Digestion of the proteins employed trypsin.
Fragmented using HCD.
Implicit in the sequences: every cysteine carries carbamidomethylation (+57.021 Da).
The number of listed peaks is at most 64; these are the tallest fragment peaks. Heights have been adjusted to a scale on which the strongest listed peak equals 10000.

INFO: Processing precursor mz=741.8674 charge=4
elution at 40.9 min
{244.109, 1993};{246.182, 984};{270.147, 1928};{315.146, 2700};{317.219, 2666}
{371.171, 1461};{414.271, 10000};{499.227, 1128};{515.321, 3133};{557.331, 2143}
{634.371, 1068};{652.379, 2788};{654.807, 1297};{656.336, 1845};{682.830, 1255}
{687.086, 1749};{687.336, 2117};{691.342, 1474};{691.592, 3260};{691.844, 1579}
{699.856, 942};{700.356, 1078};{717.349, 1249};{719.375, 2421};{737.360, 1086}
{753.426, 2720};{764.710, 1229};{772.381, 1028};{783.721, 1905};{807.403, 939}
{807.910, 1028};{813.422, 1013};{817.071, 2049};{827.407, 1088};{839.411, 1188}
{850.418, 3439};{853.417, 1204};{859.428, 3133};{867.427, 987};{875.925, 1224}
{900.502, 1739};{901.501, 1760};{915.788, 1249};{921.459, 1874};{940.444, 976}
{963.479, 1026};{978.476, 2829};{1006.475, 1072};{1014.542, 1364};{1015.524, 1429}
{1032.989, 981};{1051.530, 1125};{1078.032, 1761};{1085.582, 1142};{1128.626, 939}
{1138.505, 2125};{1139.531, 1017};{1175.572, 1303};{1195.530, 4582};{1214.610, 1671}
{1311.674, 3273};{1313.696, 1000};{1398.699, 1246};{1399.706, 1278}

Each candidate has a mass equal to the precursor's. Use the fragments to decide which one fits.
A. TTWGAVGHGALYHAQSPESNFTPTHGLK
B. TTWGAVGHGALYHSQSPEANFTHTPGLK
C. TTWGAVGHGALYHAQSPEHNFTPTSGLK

It is B, TTWGAVGHGALYHSQSPEANFTHTPGLK.

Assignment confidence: 99%
Annotated peaks: y4 (414.271), y12 (1311.674), y5 (515.321), y25^3 (859.428), y6 (652.379), y7 (753.426), internal WGA (315.146), y3 (317.219), internal WG (244.109), y22^3 (783.721), y26^3 (921.459), y12^2 (656.336), y20^2 (1078.032), y8 isotope (901.501), y8 (900.502), b12 (1214.610), y13-NH3^2 isotope (691.844), y13-NH3^2 (691.342), b3-H2O (371.171), y9 (1014.542), y13 isotope (1399.706), y13 (1398.699), y21^3 (764.710), b17^2 (875.925), y10 (1085.582), b5-H2O (499.227), b11 (1051.530), b16^2 (827.407), p-H2O^4 (737.360), y13^2 isotope (700.356), y6-H2O (634.371), y15^2 isotope (807.910), b9 (867.427), b20^2 (1032.989), b18^2 (940.444), y13^2 (699.856), y15^2 (807.403)